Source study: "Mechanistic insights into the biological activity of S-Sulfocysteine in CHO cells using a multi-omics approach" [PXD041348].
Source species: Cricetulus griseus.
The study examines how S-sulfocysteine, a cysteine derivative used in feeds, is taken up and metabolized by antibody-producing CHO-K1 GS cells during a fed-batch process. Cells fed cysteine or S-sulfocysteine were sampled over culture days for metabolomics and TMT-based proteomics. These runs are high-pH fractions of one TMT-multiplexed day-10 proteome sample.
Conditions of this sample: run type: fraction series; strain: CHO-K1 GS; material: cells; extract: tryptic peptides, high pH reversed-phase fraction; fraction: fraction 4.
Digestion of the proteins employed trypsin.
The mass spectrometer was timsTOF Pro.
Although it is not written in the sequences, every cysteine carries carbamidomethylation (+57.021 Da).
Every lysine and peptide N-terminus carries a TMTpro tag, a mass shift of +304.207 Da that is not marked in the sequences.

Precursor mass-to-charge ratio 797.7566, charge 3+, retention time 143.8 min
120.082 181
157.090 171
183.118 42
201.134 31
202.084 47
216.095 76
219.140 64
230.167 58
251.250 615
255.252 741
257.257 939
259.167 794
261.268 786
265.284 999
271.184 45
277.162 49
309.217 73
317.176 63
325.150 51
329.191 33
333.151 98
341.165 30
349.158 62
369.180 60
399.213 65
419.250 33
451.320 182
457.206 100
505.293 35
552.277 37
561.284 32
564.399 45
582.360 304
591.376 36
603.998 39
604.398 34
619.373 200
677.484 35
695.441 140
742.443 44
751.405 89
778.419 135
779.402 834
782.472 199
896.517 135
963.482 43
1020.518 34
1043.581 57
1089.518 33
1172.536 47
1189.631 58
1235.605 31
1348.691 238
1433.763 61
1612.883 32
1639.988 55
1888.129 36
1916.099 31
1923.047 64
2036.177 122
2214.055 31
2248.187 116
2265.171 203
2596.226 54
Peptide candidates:
#1 NSLCPSGTNIFNSLMK - 99%
Elemental formula: C91[13C]14H173N23[15N]4O31S2
Mass error: -4.3 ppm
Backbone bonds with an ion: 12 of 15
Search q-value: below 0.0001
Species: Cricetulus griseus
Observed mass: 2390.248 Da
Residues whose order the peaks leave open: S2-L3, P5-S6, T8-N9
Annotation:
451.320,y1
582.360,y2
695.441,y3
782.472,y4
896.517,y5
1043.581,y6
1612.883,y12
419.250,b1
619.373,b3
779.402,b4
963.482,b6
1020.518,b7
1235.605,b9
1348.691,b10
591.376,a3
751.405,a4
457.206,internal PSGTN
120.082,Imm-F